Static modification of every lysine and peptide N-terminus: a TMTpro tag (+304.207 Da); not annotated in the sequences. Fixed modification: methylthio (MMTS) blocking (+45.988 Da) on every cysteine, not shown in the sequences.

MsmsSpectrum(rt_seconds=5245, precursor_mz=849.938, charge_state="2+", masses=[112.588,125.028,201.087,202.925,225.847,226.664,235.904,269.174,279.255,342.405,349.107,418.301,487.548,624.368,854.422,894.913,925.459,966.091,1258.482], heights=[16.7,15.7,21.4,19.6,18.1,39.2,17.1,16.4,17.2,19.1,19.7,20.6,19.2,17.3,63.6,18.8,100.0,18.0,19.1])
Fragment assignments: b3+ +TAF = 624.368, b5+ +DD = 854.422, b6+ +A = 925.459
Proposed sequence: TAFDDAIAELDTL (65%)
Neutral mass: 1697.861 Da

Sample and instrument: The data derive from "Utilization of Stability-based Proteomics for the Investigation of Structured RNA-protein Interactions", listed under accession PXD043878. The biological material was derived from Homo sapiens. The sample: strain: LNCaP; material: nuclear lysate. For digestion, trypsin was used. The spectra come from Orbitrap Exploris 480, and fragmentation was by HCD.